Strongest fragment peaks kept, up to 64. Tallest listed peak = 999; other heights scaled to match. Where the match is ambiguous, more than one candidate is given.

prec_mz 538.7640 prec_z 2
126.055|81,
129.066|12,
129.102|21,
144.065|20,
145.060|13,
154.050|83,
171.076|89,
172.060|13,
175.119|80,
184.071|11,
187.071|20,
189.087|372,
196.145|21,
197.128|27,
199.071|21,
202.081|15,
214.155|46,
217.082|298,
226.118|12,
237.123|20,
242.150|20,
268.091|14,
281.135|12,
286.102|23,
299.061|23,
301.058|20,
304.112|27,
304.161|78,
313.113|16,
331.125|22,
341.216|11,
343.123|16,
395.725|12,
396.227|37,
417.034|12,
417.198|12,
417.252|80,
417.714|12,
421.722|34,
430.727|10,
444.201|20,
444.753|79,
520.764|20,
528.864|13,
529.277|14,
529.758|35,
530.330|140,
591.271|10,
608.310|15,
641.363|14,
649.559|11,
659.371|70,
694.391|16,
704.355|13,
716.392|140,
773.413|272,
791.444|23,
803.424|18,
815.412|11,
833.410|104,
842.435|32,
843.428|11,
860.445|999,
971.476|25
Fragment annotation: 175.119 y1, 304.161 y2, 530.330 y4, 659.371 y5, 716.392 y6, 773.413 y7, 860.445 y8, 430.727 y8^2, 217.082 b2, 304.112 b3, 641.363 y5-H2O, 842.435 y8-H2O, 421.722 y8-H2O^2, 971.476 y9-H2O, 199.071 b2-H2O, 286.102 b3-H2O, 343.123 b4-H2O, 189.087 a2, 529.758 p-H2O^2, 145.060 internal SG, 184.071 internal SGG-H2O, 187.071 internal GE, 202.081 internal SGG, 331.125 internal ESGG
Call: SESGGELIER
Chance of being right: 99%
Calculated mass: 1075.5146 Da; Mass error: -1.0 ppm; Explained intensity: 72%; Bond coverage: 7 of 9; From protein: GMP reductase 2 (GMPR2, Q9P2T1); Location: 249-258; Organism: Homo sapiens; Measured neutral mass: 1075.513 Da; Order taken from the database: S1-E2

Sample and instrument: The biological material was derived from Homo sapiens. Fragment ions were generated by HCD.